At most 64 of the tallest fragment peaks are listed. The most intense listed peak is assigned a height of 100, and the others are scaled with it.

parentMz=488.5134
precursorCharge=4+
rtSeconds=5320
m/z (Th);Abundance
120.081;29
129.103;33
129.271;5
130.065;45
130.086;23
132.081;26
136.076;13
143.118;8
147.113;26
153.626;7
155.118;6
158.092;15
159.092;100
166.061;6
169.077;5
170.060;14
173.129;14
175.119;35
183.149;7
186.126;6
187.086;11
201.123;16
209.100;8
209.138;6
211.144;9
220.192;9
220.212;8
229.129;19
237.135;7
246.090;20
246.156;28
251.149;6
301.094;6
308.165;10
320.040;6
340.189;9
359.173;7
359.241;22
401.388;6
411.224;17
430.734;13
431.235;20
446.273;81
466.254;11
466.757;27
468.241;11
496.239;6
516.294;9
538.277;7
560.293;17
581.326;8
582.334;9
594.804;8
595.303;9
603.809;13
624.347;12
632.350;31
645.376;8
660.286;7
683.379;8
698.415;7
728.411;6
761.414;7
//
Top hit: MNIHVVRPGDSIWSIAR
ID confidence: confident
Formula: C86H139N27O23S
Error: -0.7 ppm
Explained intensity: 49%
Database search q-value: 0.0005
Neutral mass: 1950.024 Da
Order not shown by the fragments: M1-N2, V6-D10
Peak labels: 158.092: y1-NH3, 159.092: immonium W, 173.129: internal-SI-CO, 175.119: y1, 201.123: internal-SI, 229.129: y2-NH3, 237.135: internal-HV, 246.090: b2, 246.156: y2, 251.149: internal-IH, 308.165: y5-NH3++, 359.173: b3, 359.241: y3, 446.273: y4, 468.241: a4, 496.239: b4, 560.293: b10++, 594.804: b11-H2O++, 595.303: b5, 603.809: b11++, 632.350: y5, 728.411: y13++

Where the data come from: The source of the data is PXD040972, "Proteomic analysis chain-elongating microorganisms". The sample: organism: Clostridium kluyveri-dominated enrichment culture; material: cell pellet; medium: mineral medium. The peptides result from digestion with trypsin. Acquisition details: instrument Q Exactive, fragmentation HCD.